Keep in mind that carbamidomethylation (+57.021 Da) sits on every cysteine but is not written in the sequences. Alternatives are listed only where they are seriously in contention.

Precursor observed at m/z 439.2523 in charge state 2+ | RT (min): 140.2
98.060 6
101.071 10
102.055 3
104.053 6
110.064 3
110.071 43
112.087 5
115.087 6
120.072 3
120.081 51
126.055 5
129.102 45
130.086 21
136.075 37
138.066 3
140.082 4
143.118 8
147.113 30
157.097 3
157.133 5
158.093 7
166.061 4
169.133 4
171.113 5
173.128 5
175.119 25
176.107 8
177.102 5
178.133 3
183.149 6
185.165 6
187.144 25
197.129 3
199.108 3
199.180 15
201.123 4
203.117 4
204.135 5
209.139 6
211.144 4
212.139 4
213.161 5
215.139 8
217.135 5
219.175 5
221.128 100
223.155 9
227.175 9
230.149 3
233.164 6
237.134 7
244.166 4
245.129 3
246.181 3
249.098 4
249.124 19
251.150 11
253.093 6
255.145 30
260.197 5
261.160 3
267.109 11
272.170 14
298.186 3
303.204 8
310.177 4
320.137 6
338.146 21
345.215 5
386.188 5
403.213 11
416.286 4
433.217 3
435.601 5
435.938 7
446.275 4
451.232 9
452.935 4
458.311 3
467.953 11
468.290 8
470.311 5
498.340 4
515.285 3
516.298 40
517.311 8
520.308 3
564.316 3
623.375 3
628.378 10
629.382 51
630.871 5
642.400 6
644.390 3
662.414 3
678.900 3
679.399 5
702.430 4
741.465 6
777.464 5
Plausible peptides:
  TFLLMPR (prob. 99%)
Molecular formula: C41H68N10O9S
Calculated mass: 876.4891 Da
Share of listed intensity explained: 36%
Bonds covered: 5 of 6
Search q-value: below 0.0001
Protein match: Equilibrative nucleobase transporter 1 (SLC43A3, Q8NBI5)
Protein's organism: Homo sapiens
Measured neutral mass: 876.490 Da
Order not fixed by the main ion series: T1-F2
Peak identities: 104.053 M immonium, 112.087 R-NH3 immonium, 120.081 F immonium, 158.093 y1-NH3+, 175.119 y1+, 221.128 a2+, 249.124 b2+, 255.145 y2-NH3+, 272.170 y2+, 386.188 y3-NH3+, 403.213 y3+, 516.298 y4+, 629.382 y5+

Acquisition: Taxonomy: Homo sapiens. The sample: strain: OSU-CLL; material: cells; treatment: alkyne-tagged analog 19; time: 2 h; extract: click-chemistry biotin azide streptavidin pull-down, tryptic digest. The proteins had been digested by trypsin. Acquisition: HCD on Orbitrap Fusion Lumos.